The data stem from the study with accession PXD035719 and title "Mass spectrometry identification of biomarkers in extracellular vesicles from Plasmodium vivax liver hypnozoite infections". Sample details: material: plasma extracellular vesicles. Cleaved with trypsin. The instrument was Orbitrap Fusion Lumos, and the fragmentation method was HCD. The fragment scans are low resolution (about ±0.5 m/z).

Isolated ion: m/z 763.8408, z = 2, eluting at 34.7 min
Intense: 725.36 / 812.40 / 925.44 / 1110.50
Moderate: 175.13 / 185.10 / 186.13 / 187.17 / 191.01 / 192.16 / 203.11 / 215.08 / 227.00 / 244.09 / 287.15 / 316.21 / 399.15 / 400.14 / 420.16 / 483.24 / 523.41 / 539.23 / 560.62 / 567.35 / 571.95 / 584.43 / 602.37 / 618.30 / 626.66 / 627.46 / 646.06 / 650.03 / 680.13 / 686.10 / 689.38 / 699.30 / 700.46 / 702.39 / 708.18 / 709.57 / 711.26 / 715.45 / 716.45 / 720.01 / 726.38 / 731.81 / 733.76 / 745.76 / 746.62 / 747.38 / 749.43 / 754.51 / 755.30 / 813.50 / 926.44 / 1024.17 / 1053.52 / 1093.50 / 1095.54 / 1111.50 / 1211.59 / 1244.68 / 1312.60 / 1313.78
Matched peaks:
m/z 175.13: y1
m/z 539.23: y4
m/z 725.36: y6
m/z 812.40: y7
m/z 925.44: y8
m/z 1053.52: y9
m/z 1110.50: y10
m/z 1211.59: y11
m/z 1312.60: y12
m/z 215.08: b2
m/z 316.21: b3
m/z 602.37: b6
m/z 715.45: b7
m/z 1093.50: y10-17
m/z 399.15: b4-18
m/z 187.17: a2
m/z 726.38: y6 13C
m/z 813.50: y7 13C
m/z 926.44: y8 13C
m/z 1111.50: y10 13C
m/z 1313.78: y12 13C
Proposed peptide: DVTTGQLSGESNM(+31.99)R
Conf.: leaning, 80%
Precursor neutral mass: 1525.667 Da